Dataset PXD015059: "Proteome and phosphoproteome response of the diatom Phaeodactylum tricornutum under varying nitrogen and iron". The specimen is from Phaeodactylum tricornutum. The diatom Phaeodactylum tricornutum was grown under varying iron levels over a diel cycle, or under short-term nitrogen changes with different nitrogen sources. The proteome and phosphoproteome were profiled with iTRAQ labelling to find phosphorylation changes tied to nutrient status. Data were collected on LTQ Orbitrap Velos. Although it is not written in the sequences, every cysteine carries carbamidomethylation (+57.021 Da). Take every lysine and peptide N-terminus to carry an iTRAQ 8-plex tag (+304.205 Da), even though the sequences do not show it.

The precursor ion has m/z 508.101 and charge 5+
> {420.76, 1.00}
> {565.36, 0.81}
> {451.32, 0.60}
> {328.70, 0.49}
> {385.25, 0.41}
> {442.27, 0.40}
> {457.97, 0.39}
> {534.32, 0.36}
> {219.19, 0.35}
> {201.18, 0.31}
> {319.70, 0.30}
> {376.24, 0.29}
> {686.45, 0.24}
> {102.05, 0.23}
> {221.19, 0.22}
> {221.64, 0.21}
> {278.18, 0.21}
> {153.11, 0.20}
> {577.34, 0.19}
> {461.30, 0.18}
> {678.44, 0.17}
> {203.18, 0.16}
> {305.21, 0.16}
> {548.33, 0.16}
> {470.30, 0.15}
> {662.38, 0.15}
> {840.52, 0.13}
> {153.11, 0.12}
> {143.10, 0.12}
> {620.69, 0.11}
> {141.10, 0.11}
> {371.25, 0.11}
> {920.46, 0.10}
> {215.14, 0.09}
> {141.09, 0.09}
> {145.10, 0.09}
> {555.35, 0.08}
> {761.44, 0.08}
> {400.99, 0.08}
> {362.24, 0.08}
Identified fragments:
| m/z | ion |
|---|---|
| 451.32 | y1 +K |
| 565.36 | y2 +N |
| 678.44 | y3 +L |
| 442.27 | b1 +H |
| 221.64 | b1 2+ |
| 555.35 | b2 +I |
| 278.18 | b2 2+ |
| 328.70 | b3 2+ +T |
| 385.25 | b4 2+ +L |
| 840.52 | b5 +A |
| 420.76 | b5 2+ |
| 470.30 | b6 2+ +V |
| 686.45 | b7 2+ +K |
| 457.97 | b7 3+ |
| 534.32 | b9 3+ +ND |
| 577.34 | b10 3+ +E |
| 548.33 | y2-NH3 |
| 319.70 | b3-H2O 2+ |
| 376.24 | b4-H2O 2+ |
| 215.14 | int(IT) |
| 662.38 | int(KND) |
| 761.44 | int(VKND) |
| 102.05 | Imm-E |
| 305.21 | whole tag |
Proposed peptides:
1) HITLAVKNDEELNK, probability 0.99
Calculated monoisotopic mass: 2535.4789 Da; Residues whose order the peaks leave open: N8-D9